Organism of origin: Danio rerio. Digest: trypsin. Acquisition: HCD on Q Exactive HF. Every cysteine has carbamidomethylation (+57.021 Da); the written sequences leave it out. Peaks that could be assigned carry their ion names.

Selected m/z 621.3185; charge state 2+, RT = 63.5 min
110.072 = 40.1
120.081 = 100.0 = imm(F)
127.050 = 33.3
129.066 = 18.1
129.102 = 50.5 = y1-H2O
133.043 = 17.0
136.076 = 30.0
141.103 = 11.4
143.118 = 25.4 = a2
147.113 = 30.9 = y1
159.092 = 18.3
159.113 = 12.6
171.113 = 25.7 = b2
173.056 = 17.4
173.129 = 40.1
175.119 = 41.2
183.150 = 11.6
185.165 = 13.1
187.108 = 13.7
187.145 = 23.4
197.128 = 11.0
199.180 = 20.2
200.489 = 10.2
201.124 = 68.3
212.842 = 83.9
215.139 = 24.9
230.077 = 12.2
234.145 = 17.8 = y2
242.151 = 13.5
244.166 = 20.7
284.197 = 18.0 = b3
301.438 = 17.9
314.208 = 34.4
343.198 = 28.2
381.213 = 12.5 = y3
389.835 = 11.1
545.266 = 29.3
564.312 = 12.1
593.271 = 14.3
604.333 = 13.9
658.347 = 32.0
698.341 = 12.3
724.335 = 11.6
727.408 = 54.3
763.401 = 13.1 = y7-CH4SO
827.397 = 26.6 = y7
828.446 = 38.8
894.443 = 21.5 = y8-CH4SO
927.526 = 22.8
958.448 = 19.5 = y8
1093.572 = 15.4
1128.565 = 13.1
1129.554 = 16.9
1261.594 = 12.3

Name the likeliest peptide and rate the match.
LGLMEM[+15.9949]VAFSK
Match confidence: very strong, 98%

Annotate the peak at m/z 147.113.
That's y1 at m/z 147.113, in other words the last residue (K), charge 1+.